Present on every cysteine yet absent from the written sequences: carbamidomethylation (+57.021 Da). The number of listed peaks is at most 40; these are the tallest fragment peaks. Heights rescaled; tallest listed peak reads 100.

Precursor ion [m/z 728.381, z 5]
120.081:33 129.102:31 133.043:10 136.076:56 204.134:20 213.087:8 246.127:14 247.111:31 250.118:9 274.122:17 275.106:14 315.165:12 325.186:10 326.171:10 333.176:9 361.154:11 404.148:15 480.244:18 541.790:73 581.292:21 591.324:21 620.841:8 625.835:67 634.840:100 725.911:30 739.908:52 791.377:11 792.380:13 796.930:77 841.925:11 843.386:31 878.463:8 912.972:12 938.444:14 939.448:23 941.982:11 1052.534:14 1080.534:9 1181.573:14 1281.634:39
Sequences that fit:
- RPFERLPADVSPINYSLCLKPDLLDFTFEGK (90%)
PTMs: only the fixed ones; Chemical formula: C167H257N41O48S; Monoisotopic mass: 3636.8650 Da; Bonds covered: 13 of 30; Protein: Puromycin-sensitive aminopeptidase (NPEPPS, P55786); Position in protein: 49-79; Stretches of unproven order: R1-D9, P12-I13, S16-L17, C18-K20, P21-L24, D25-F26, G30-K31
Assigned peaks:
m/z 120.08: Imm-F
m/z 129.10: y1-H2O
m/z 133.04: Imm-C(cam)
m/z 136.08: Imm-Y
m/z 204.13: y2
m/z 213.09: int. PD
m/z 246.13: int. LC-CO
m/z 274.12: int. LC
m/z 315.17: y3-H2O
m/z 325.19: int. PIN
m/z 326.17: int. PDL
m/z 333.18: y3
m/z 361.15: int. SLC
m/z 480.24: y4
m/z 541.79: b9^2+
m/z 581.29: y5
m/z 591.32: b10^2+
m/z 625.84: b11-H2O^2+
m/z 634.84: b11^2+
m/z 739.91: b13^2+
m/z 796.93: b14^2+
m/z 841.93: y14^2+
m/z 843.39: y7
m/z 878.46: b15^2+
m/z 912.97: b16-H2O^2+
m/z 939.45: y8-NH3
m/z 941.98: y16^2+
m/z 1052.53: y9-NH3
m/z 1080.53: y18^2+
m/z 1281.63: y11

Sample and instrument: Species: Homo sapiens. Recorded for this sample: strain: HEK293; material: cells; extract: total proteome; method: SILAC labelling; fraction: 08. Proteins were digested with trypsin. These are HCD spectra.